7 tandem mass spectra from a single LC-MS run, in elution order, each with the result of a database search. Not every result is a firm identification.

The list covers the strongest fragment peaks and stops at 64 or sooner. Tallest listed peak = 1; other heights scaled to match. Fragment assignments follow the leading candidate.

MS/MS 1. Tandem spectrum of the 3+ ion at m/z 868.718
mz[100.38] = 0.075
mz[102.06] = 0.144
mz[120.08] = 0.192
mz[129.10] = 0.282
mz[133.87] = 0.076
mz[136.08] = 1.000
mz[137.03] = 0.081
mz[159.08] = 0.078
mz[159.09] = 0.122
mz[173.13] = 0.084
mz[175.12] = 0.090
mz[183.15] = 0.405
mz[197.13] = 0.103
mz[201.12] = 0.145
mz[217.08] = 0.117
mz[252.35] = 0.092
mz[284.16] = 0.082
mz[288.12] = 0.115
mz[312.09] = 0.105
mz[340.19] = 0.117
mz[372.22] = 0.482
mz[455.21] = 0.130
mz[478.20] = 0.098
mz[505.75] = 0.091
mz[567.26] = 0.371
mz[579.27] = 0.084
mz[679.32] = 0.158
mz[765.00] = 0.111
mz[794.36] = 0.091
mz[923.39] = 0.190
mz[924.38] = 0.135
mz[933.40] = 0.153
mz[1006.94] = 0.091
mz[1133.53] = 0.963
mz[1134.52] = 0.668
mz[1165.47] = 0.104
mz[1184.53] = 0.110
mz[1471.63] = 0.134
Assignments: y3+ (372.22); y5+ (679.32); y6+ (794.36); y7+ (923.39); y9+ (1133.53); y9++ (567.26); b8+ (933.40); y1-H2O+ (129.10); b10-H2O+ (1165.47); internal LS-CO (173.13); internal LS (201.12); internal SE (217.08); internal SEA (288.12); internal PLE (340.19); internal PLED (455.21); imm. E (102.06); imm. F (120.08); imm. Y (136.08)
Assignment: VSM[Oxidation]FHLSDSYSEAPLEDFC[Carbamidomethyl]PQK as its M+1 isotope [90%]
Modifications: oxidation on M3 and carbamidomethylation on C19; Calculated mass: 2602.1356 Da; Share of listed intensity explained: 63%; Bonds covered: 6 of 21; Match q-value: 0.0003; Organism: Mus musculus

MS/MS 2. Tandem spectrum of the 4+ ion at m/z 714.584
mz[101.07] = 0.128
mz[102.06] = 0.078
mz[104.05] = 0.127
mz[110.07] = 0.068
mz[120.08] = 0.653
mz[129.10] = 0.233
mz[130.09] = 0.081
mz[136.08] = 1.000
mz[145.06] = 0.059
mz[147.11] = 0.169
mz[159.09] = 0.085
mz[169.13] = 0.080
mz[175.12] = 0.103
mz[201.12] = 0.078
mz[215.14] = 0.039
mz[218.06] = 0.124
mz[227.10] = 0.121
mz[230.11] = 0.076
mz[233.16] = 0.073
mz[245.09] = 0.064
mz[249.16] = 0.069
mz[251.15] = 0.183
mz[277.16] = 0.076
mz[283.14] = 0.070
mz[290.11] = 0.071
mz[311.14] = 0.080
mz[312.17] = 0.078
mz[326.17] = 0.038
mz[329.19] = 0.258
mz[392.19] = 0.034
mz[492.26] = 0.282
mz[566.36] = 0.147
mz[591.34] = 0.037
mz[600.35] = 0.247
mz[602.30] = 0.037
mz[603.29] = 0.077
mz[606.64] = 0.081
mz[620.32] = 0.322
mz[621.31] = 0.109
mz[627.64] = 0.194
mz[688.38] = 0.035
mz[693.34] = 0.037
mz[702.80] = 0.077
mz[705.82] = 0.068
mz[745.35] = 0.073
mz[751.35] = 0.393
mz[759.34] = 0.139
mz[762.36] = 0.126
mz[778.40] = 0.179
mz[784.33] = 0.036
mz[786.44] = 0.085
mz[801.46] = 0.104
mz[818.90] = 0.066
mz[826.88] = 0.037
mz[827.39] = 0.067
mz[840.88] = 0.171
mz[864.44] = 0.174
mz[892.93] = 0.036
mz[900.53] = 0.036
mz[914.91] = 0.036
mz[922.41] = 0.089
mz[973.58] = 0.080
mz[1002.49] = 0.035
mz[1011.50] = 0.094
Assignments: y1+ (175.12); y3+ (329.19); y4+ (492.26); y5+ (620.32); y6+ (751.35); y7+ (864.44); y8+ (1011.50); b2+ (251.15); b11++ (702.80); b12++ (759.34); b13++ (840.88); b14++ (922.41); y3-NH3+ (312.17); y5-NH3+ (603.29); internal LY-CO (249.16); internal LY (277.16); internal YF-CO (283.14); internal YF (311.14); imm. Q (101.07); imm. E (102.06); imm. M (104.05); imm. H (110.07); imm. F (120.08); imm. Y (136.08)
Assignment: IHC[Carbamidomethyl]ETDEKDLYLYYFLMQYPGR as its M+1 isotope [99%]
Modifications: carbamidomethylation on C3; Calculated mass: 2853.3142 Da; Share of listed intensity explained: 58%; Bonds covered: 11 of 21; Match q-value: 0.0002; Organism: Mus musculus

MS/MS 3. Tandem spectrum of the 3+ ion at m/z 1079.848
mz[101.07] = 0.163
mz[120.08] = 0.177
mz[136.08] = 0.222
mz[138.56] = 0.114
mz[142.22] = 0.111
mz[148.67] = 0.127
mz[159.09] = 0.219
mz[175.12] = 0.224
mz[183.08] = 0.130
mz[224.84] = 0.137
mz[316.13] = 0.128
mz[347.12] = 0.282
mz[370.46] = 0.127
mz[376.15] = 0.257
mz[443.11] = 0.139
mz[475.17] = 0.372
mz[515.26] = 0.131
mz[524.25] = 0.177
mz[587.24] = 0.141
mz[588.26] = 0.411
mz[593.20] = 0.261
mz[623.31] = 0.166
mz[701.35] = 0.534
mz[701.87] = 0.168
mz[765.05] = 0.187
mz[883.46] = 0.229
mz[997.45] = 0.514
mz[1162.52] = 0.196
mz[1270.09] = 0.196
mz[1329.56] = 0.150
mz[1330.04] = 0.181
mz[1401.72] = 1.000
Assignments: y1+ (175.12); y4+ (524.25); y5+ (623.31); y7+ (883.46); y12+ (1401.72); y17++ (997.45); y20++ (1162.52); b2+ (347.12); b3+ (475.17); b4+ (588.26); b5+ (701.35); internal YDP (376.15); internal C[Carbamidomethyl]QLI (515.26); internal PGC[Carbamidomethyl]YD (593.20); imm. Q (101.07); imm. F (120.08); imm. Y (136.08); imm. W (159.09)
Assignment: WC[Carbamidomethyl]QLILVDQSPGC[Carbamidomethyl]YDPGQHVFLVYGER as its M+1 isotope [90%]
Modifications: carbamidomethylation on C2 and carbamidomethylation on C13; Calculated mass: 3235.5219 Da; Share of listed intensity explained: 73%; Bonds covered: 11 of 26; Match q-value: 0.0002; Organism: Mus musculus

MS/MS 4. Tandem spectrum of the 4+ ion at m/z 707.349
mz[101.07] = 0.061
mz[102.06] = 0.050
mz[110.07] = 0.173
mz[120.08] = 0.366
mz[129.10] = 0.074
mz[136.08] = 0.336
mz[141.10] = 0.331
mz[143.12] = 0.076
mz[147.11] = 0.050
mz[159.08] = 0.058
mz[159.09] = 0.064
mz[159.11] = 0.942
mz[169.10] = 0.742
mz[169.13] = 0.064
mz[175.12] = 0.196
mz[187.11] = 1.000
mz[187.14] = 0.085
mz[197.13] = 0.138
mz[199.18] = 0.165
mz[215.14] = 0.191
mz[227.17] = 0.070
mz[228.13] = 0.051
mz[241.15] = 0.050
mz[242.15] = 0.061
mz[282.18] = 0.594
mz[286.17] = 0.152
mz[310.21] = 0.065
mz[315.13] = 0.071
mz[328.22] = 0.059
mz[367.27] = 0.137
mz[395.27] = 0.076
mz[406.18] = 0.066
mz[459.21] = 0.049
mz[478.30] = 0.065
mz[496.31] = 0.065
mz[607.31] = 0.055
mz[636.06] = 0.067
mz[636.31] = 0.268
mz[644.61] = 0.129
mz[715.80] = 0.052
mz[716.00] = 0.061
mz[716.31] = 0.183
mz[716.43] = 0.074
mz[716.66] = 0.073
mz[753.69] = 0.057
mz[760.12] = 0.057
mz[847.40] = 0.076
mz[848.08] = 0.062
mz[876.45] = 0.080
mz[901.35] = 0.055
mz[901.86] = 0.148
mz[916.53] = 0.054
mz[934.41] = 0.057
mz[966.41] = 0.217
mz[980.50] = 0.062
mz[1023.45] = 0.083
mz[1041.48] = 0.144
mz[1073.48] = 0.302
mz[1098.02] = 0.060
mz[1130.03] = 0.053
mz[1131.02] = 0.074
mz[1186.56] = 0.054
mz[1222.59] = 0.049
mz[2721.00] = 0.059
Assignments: y1+ (175.12); y3+ (406.18); y7++ (459.21); y11++ (715.80); y15++ (966.41); y15+++ (644.61); y17++ (1073.48); y17+++ (716.00); y18++ (1130.03); y18+++ (753.69); y19++ (1186.56); y21+++ (847.40); b2+ (187.11); b3+ (286.17); y14-NH3++ (901.35); y15-CH4SO++ (934.41); y17-CH4SO++ (1041.48); y18-CH4SO++ (1098.02); b2-H2O+ (169.10); a2+ (159.11); internal VP-CO (169.13); internal IT-CO (187.14); internal VP (197.13); internal LI-CO (199.18); internal IT (215.14); internal LI (227.17); internal LQ (242.15); internal PAL (282.18); internal LIT-H2O (310.21); internal LIT (328.22); internal PALI (395.27); internal PALIT (496.31); imm. Q (101.07); imm. E (102.06); imm. H (110.07); imm. F (120.08); y14-NH3++ 13C (901.86)
Assignment: SVVPALITLLQMEHNFDIM[Oxidation]NHAC[Carbamidomethyl]R as its M+1 isotope [90%]
Modifications: oxidation on M19 and carbamidomethylation on C23; Calculated mass: 2824.3823 Da; Share of listed intensity explained: 72%; Bonds covered: 10 of 23; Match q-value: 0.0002; Organism: Mus musculus

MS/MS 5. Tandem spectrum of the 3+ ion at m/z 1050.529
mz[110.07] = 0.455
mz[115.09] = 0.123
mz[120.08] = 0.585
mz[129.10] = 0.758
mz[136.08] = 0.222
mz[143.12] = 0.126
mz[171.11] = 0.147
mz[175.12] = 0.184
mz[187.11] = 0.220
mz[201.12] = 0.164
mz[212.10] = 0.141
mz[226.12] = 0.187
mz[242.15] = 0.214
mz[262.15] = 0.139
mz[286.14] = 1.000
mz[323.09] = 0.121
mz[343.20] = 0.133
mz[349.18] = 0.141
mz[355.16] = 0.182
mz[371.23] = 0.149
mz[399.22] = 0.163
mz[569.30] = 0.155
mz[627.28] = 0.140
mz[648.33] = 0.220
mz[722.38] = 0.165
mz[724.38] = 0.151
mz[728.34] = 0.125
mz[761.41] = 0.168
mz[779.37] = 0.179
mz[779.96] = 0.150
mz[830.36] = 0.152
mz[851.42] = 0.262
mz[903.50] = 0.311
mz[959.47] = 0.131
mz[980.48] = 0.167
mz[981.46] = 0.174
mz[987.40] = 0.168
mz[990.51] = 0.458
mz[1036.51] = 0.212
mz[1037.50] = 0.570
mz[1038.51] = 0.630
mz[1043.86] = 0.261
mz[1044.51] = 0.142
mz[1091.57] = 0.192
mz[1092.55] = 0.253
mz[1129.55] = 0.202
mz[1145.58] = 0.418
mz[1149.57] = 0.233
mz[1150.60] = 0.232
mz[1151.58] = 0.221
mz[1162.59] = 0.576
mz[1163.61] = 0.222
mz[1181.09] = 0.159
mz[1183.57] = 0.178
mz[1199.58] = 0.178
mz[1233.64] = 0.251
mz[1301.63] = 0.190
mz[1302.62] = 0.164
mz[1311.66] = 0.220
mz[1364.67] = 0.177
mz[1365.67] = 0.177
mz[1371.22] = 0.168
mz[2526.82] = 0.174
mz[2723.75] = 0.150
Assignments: y1+ (175.12); y6+ (648.33); y7+ (761.41); y9+ (903.50); y10+ (990.51); y11+ (1091.57); y12+ (1162.59); y13+ (1233.64); y14+ (1364.67); b2+ (171.11); b3+ (286.14); b4+ (399.22); b11+ (1199.58); y12-NH3+ (1145.58); y25-NH3++ (1302.62); b22-H2O++ (1149.57); a2+ (143.12); a4+ (371.23); parent-H2O+++ (1043.86); internal VDK (343.20); y14+ 13C (1365.67)
Assignment: GLDIKQ[Deamidated]EELGDLVDKEMAATSAAIEAATTR as its M+2 isotope [60%]; or GLDIKQEELGDLVDKEMAATSAAIEAATTR as its M+3 isotope [30%]
Organism: Mus musculus

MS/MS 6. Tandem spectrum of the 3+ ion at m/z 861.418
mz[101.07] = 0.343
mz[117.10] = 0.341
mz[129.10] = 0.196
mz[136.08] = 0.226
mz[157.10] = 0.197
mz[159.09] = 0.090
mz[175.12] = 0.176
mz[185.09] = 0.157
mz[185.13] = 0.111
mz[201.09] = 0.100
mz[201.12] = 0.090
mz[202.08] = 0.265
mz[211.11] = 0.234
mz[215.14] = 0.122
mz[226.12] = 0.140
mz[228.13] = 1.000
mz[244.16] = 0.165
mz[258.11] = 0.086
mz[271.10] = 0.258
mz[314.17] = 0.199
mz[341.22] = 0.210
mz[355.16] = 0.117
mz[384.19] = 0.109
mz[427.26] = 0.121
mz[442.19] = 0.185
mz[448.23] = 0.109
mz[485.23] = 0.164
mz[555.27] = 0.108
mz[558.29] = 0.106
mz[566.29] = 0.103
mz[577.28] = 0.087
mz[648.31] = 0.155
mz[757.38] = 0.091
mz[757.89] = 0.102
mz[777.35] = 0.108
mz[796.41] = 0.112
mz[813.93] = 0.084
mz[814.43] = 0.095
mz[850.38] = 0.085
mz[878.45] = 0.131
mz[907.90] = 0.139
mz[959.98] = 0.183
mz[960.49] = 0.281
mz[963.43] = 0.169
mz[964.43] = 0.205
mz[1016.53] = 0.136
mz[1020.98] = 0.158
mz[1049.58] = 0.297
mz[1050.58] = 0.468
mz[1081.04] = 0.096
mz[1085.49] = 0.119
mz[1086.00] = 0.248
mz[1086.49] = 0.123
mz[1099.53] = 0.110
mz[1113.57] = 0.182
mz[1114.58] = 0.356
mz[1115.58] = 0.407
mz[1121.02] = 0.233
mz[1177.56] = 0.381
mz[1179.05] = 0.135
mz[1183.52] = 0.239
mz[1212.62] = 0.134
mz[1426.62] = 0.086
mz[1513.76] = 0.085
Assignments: y1+ (175.12); y3+ (448.23); y4+ (577.28); y5+ (648.31); y6+ (777.35); y7+ (963.43); y9+ (1183.52); y13++ (850.38); y14++ (907.90); y15++ (964.43); y16++ (1020.98); y17++ (1085.49); y18++ (1121.02); y19++ (1177.56); b2+ (228.13); b3+ (341.22); b2-NH3+ (211.11); internal LAE (314.17); internal LAEL (427.26); imm. Q (101.07); imm. Y (136.08); imm. W (159.09); y17++ 13C (1086.00)
Assignment: VQLAELIDC[Carbamidomethyl]LDKGYWEAELC[Carbamidomethyl]R as its M+1 isotope [99%]
Modifications: carbamidomethylation on C9 and carbamidomethylation on C20; Calculated mass: 2580.2352 Da; Share of listed intensity explained: 42%; Bonds covered: 14 of 20; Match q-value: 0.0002; Organism: Mus musculus

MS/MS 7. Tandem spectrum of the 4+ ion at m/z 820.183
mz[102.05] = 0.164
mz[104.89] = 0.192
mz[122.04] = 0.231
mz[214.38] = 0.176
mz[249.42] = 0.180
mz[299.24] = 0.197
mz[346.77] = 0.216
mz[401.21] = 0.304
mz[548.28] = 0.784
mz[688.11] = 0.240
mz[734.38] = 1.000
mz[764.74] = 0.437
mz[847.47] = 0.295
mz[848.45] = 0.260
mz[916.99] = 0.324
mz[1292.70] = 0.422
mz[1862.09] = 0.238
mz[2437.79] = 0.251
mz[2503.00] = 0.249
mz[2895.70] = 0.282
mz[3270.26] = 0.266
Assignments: y3+ (401.21); y6+ (734.38); y7+ (847.47); b7+ (548.28)
Assignment: GPPGPAAASAAQQLGLGPPFAGAPFSILSVFPER as its M+2 isotope [50%]; or GPPGPAAASAAQ[Deamidated]QLGLGPPFAGAPFSILSVFPER as its M+1 isotope [5%]; or GPPGPAAASAAQQ[Deamidated]LGLGPPFAGAPFSILSVFPER as its M+1 isotope [5%]

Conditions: The specimen is from Mus musculus. Experimental condition: strain: E14 embryonic stem cells; material: nuclear extract; genotype: endogenous N-terminal FLAG-HA-tagged Kat6b; treatment: FLAG affinity purification, bait KAT6B; extract: anti-FLAG pull-down eluate, in-gel trypsin digest. The peptides result from digestion with trypsin. Data were collected with HCD fragmentation on Orbitrap Fusion Lumos.